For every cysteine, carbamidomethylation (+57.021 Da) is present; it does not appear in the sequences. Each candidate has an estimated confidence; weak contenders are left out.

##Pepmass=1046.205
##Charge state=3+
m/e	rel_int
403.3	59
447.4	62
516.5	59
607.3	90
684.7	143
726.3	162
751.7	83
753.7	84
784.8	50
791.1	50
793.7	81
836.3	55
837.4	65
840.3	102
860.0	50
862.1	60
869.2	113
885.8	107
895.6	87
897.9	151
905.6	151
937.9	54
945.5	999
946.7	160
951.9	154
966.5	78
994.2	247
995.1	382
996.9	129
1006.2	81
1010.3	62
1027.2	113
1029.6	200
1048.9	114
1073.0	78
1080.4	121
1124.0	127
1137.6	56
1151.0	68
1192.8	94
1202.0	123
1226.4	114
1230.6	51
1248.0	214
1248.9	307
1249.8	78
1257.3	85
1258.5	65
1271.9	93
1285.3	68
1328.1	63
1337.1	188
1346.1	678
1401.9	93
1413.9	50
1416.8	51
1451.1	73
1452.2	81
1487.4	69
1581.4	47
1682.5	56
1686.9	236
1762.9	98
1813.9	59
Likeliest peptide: no confident match
Precursor neutral mass: 3135.593 Da

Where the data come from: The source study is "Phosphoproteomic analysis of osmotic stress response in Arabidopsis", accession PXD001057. Species: Arabidopsis thaliana. Experimental condition: strain: Columbia-0; genotype: wild type; time: 10 d growth, 5 min treatment; medium: modified Murashige and Skoog liquid medium with 1% sucrose; extract: soluble fraction, phosphopeptides enriched by TiO2; fraction: SCX fraction 8. For these measurements the instrument was LTQ Orbitrap. Fragment tolerance: 0.5 m/z.